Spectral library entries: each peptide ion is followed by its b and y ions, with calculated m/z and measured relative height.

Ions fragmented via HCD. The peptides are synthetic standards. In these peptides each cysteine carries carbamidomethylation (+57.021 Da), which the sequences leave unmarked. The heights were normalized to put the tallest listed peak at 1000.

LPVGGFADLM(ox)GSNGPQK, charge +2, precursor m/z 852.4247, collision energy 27
mz 147.113 intens 105 "y(1)"
mz 211.144 intens 579 "b(2)"
mz 310.213 intens 295 "b(3)"
mz 367.234 intens 179 "b(4)"
mz 372.224 intens 158 "y(3)"
mz 424.255 intens 95 "b(5)"
mz 429.246 intens 242 "y(4)"
mz 571.324 intens 189 "b(6)"
mz 630.321 intens 84 "y(6)"
mz 642.361 intens 158 "b(7)"
mz 687.342 intens 326 "y(7)"
mz 697.822 intens 74 "y(14)(2+)"
mz 747.356 intens 95 "y(15)(2+)"
mz 757.388 intens 347 "b(8)"
mz 795.883 intens 1000 "y(16)(2+)"
mz 870.472 intens 95 "b(9)"
mz 947.461 intens 295 "y(9)"
mz 1017.507 intens 74 "b(10)"
mz 1062.488 intens 274 "y(10)"
mz 1133.526 intens 326 "y(11)"
mz 1161.561 intens 32 "b(12)"
mz 1275.604 intens 42 "b(13)"
mz 1280.594 intens 105 "y(12)"
mz 1332.625 intens 84 "b(14)"
mz 1337.615 intens 147 "y(13)"
mz 1394.637 intens 474 "y(14)"
mz 1493.705 intens 200 "y(15)"

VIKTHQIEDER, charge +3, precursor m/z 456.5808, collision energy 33
mz 175.119 intens 270 "y(1)"
mz 213.160 intens 100 "b(2)"
mz 304.162 intens 440 "y(2)"
mz 354.214 intens 50 "b(6)(2+)"
mz 395.190 intens 30 "y(6)(2+)"
mz 419.188 intens 180 "y(3)"
mz 442.302 intens 10 "b(4)"
mz 463.720 intens 590 "y(7)(2+)"
mz 514.244 intens 380 "y(8)(2+)"
mz 548.231 intens 370 "y(4)"
mz 578.291 intens 1000 "y(9)(2+)"
mz 579.361 intens 30 "b(5)"
mz 634.833 intens 460 "y(10)(2+)"
mz 661.315 intens 450 "y(5)"
mz 707.420 intens 20 "b(6)"
mz 789.374 intens 360 "y(6)"
mz 926.433 intens 180 "y(7)"
mz 1027.480 intens 170 "y(8)"

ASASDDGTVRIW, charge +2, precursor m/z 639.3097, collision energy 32
mz 159.076 intens 510 "b(2)"
mz 205.097 intens 200 "y(1)"
mz 230.114 intens 50 "b(3)"
mz 317.146 intens 80 "b(4)"
mz 318.181 intens 90 "y(2)"
mz 432.173 intens 40 "b(5)"
mz 474.282 intens 320 "y(3)"
mz 480.723 intens 30 "b(10)(2+)"
mz 524.757 intens 20 "y(9)(2+)"
mz 547.199 intens 40 "b(6)"
mz 560.275 intens 10 "y(10)(2+)"
mz 573.351 intens 310 "y(4)"
mz 674.398 intens 220 "y(5)"
mz 731.420 intens 980 "y(6)"
mz 846.447 intens 790 "y(7)"
mz 960.438 intens 150 "b(10)"
mz 961.474 intens 800 "y(8)"
mz 1048.506 intens 1000 "y(9)"
mz 1073.522 intens 60 "b(11)"
mz 1119.543 intens 400 "y(10)"
mz 1206.575 intens 60 "y(11)"

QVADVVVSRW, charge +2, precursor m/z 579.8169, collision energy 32
mz 205.097 intens 170 "y(1)"
mz 228.134 intens 150 "b(2)"
mz 299.171 intens 50 "b(3)"
mz 414.198 intens 30 "b(4)"
mz 448.230 intens 210 "y(3)"
mz 477.772 intens 120 "b(9)(2+)"
mz 513.267 intens 30 "b(5)"
mz 547.299 intens 510 "y(4)"
mz 646.367 intens 750 "y(5)"
mz 745.436 intens 510 "y(6)"
mz 860.462 intens 370 "y(7)"
mz 931.500 intens 1000 "y(8)"
mz 1030.568 intens 100 "y(9)"

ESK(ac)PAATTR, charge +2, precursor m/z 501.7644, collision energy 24
mz 276.167 intens 20 "y(2)"
mz 308.674 intens 160 "y(6)(2+)"
mz 377.214 intens 100 "y(3)"
mz 387.187 intens 90 "b(3)"
mz 393.727 intens 130 "y(7)(2+)"
mz 437.243 intens 20 "y(8)(2+)"
mz 448.251 intens 80 "y(4)"
mz 519.289 intens 50 "y(5)"
mz 616.341 intens 1000 "y(6)"
mz 786.447 intens 20 "y(7)"

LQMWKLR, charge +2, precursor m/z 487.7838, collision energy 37
mz 175.119 intens 1000 "y(1)"
mz 242.150 intens 341 "b(2)"
mz 288.203 intens 273 "y(2)"
mz 416.298 intens 250 "y(3)"
mz 559.270 intens 45 "b(4)"
mz 602.377 intens 500 "y(4)"
mz 733.418 intens 955 "y(5)"
mz 861.476 intens 159 "y(6)"

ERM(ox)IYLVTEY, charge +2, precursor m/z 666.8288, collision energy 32
mz 182.081 intens 450 "y(1)"
mz 286.151 intens 30 "b(2)"
mz 311.124 intens 70 "y(2)"
mz 355.171 intens 120 "b(5)(2+)"
mz 411.713 intens 90 "b(6)(2+)"
mz 412.171 intens 110 "y(3)"
mz 433.186 intens 40 "b(3)"
mz 511.771 intens 90 "b(8)(2+)"
mz 546.270 intens 180 "b(4)"
mz 709.334 intens 440 "b(5)"
mz 822.418 intens 1000 "b(6)"
mz 921.486 intens 750 "b(7)"
mz 1022.534 intens 230 "b(8)"
mz 1151.577 intens 150 "b(9)"

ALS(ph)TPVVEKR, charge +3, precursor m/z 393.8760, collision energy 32
mz 175.119 intens 390 "y(1)"
mz 185.128 intens 130 "b(2)"
mz 266.166 intens 50 "y(4)(2+)"
mz 303.214 intens 490 "y(2)"
mz 315.700 intens 40 "y(5)(2+)"
mz 352.127 intens 10 "b(3)"
mz 364.227 intens 940 "y(6)(2+)"
mz 414.751 intens 50 "y(7)(2+)"
mz 432.257 intens 470 "y(3)"
mz 531.325 intens 1000 "y(4)"
mz 630.393 intens 690 "y(5)"
mz 727.446 intens 610 "y(6)"
mz 828.494 intens 20 "y(7)"

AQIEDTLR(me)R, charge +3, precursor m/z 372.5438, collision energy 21
mz 175.119 intens 10 "y(1)"
mz 200.103 intens 110 "b(2)"
mz 280.187 intens 60 "y(4)(2+)"
mz 337.701 intens 40 "y(5)(2+)"
mz 402.222 intens 160 "y(6)(2+)"
mz 458.764 intens 1000 "y(7)(2+)"
mz 522.793 intens 80 "y(8)(2+)"

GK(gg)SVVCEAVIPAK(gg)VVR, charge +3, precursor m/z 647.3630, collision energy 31
mz 175.119 intens 50 "y(1)"
mz 274.187 intens 10 "y(2)"
mz 300.167 intens 40 "b(2)"
mz 373.256 intens 10 "y(3)"
mz 387.199 intens 10 "b(3)"
mz 392.245 intens 380 "y(6)(2+)"
mz 437.708 intens 30 "b(7)(2+)"
mz 448.787 intens 50 "y(7)(2+)"
mz 473.227 intens 70 "b(8)(2+)"
mz 486.267 intens 20 "b(4)"
mz 522.761 intens 20 "b(9)(2+)"
mz 585.336 intens 60 "b(5)"
mz 615.394 intens 20 "y(4)"
mz 686.431 intens 50 "y(5)"
mz 727.911 intens 20 "y(12)(2+)"
mz 745.366 intens 40 "b(6)"
mz 783.484 intens 1000 "y(6)"
mz 874.409 intens 70 "b(7)"
mz 896.568 intens 170 "y(7)"
mz 945.446 intens 160 "b(8)"
mz 995.636 intens 70 "y(8)"
mz 1044.514 intens 190 "b(9)"
mz 1066.673 intens 30 "y(9)"
mz 1157.598 intens 30 "b(10)"
mz 1195.716 intens 10 "y(10)"